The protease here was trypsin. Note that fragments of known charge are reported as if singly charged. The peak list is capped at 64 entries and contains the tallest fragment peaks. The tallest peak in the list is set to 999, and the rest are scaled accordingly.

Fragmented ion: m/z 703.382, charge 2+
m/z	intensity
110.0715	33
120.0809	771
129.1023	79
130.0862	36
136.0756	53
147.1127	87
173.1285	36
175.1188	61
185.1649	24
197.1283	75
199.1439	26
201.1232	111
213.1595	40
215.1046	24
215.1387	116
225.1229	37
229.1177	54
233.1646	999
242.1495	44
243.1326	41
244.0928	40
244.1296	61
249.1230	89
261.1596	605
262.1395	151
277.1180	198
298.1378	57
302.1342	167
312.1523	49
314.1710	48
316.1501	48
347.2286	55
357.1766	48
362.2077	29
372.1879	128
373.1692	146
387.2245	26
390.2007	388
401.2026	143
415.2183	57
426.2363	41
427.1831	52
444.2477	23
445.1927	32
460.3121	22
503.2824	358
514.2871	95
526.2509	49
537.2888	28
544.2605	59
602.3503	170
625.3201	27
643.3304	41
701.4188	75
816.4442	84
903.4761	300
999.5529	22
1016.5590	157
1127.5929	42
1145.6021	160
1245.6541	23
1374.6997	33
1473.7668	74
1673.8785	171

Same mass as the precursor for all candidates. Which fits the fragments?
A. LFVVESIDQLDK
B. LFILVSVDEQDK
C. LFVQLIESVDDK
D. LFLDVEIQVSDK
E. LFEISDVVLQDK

Choice E (LFEISDVVLQDK). The b and y ion matches total 6 for A, 6 for B, 4 for C, 4 for D and 11 for E.

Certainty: confident, 99%
Annotated peaks:
a2: 233.16
immonium F: 120.08
b2: 261.16
b3: 390.20
b4: 503.28
b8: 903.48
FE internal: 277.12
y5: 602.35
SDV internal: 302.13
y10: 1145.60
b9: 1016.56
y2: 262.14
y3-NH3: 373.17
SDVV internal: 401.20
b3-H2O: 372.19
EI-CO internal: 215.14
IS internal: 201.12
FE-CO internal: 249.12
y1: 147.11
y7: 816.44
y1-H2O: 129.10
y6: 701.42
y2-H2O: 244.13
ISD-H2O internal: 298.14
ISDV internal: 415.22
DVV internal: 314.17
LQD internal: 357.18
ISD internal: 316.15
LQ internal: 242.15
b10-NH3: 1127.59
EI internal: 243.13
QD internal: 244.09
VL internal: 213.16
EI-H2O internal: 225.12
y1-NH3: 130.09
IS-CO internal: 173.13
EISD internal: 445.19
a3: 362.21
VV internal: 199.14
VL-CO internal: 185.16